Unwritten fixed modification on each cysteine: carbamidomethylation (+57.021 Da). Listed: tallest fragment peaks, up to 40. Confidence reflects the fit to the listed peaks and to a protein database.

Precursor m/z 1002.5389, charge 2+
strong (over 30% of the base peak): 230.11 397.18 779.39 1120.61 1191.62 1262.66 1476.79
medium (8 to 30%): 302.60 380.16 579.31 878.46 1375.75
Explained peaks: 579.31 [y5+], 779.39 [y7+], 878.46 [y8+], 1191.62 [y11+], 1262.66 [y12+], 1375.75 [y13+], 1476.79 [y14+], 230.11 [b2+], 397.18 [b5-H2O+]
Candidate: TQGGAITLAALEVAEFVDAK (0.90)
Matched intensity: 87%; Order not fixed by the main ion series: T1-Q2, G3-I6, A10-E12, A14-E15, F16-K20

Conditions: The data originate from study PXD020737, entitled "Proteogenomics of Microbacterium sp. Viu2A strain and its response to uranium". The sample originates from Microbacterium sp. Sample details: strain: Viu2A. Digestion was done with trypsin. Acquired on Q Exactive HF.